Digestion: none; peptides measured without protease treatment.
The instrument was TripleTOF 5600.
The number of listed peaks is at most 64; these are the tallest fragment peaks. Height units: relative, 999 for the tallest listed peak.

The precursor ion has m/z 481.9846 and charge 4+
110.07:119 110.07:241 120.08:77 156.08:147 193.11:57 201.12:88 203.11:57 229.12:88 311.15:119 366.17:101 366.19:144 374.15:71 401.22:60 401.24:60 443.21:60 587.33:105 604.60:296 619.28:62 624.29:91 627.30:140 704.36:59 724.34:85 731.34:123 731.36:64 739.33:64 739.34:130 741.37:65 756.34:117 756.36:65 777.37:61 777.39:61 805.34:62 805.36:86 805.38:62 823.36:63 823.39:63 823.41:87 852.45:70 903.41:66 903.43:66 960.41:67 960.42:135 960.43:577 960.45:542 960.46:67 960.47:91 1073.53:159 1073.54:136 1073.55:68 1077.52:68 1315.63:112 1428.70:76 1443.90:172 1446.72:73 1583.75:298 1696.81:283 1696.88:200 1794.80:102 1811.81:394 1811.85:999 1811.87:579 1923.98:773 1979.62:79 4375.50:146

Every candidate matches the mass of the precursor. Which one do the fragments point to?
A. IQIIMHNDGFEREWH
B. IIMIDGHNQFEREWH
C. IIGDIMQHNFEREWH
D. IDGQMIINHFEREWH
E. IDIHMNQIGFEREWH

Selected: E, IDIHMNQIGFEREWH. Tally of matched b and y ions: 6 for A, 5 for B, 5 for C, 8 for D and 11 for E.

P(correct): 99%
Ion assignments:
960.43,y7
1811.81,y14
1583.75,b13
1696.81,y13
110.07,imm(H)
1073.53,y8
627.30,y4
756.34,y5
1315.63,y10
1794.80,y14-NH3
229.12,b2
201.12,a2
724.34,b6
120.08,imm(F)
374.15,int. MNQ
903.41,y6
739.33,y5-NH3